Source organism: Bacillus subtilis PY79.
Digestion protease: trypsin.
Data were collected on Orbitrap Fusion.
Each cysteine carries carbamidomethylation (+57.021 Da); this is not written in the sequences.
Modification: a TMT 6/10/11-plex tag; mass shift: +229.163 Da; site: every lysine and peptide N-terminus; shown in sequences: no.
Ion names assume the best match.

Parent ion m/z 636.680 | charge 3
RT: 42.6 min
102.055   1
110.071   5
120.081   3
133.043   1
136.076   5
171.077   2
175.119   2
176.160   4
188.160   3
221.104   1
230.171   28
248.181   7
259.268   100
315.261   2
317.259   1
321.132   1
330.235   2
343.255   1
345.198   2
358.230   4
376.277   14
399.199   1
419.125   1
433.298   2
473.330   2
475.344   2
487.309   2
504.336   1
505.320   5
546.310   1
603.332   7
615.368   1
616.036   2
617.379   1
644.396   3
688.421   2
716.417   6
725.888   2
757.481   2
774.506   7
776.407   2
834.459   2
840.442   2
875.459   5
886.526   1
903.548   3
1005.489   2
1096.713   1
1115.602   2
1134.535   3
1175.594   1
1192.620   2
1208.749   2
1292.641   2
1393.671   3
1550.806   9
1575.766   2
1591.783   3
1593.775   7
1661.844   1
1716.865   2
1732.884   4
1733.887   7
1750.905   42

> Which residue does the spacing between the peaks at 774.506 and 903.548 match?
The gap amounts to 129.042; the matching residue is glutamate (E) at residue mass 129.043.

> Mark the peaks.
y1: 376.277
y2: 505.320
y4: 774.506
y5: 903.548
y7: 1192.620
y11: 1550.806
b1: 358.230
b3: 546.310
b4: 603.332
b5: 716.417
b7: 1005.489
b8: 1134.535
y2-H2O: 487.309
y3-NH3: 644.396
y4-NH3: 757.481
y5-NH3: 886.526
y7-NH3: 1175.594
a1: 330.235
a5: 688.421
CEE internal: 419.125
E immonium: 102.055
C(cam) immonium: 133.043
cleaved tag: 230.171

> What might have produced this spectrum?
QTSGICEELREK
Estimated confidence: very strong, 99%

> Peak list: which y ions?
y1, y2, y4, y5, y7 and y11.

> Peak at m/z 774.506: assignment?
m/z 774.506 is labelled y4, which refers to the last 4 residues (LREK), charge 1+.

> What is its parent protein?
Glycerol kinase (glpK, P18157), residues 106 to 117.

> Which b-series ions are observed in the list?
b1, b3, b4, b5, b7 and b8.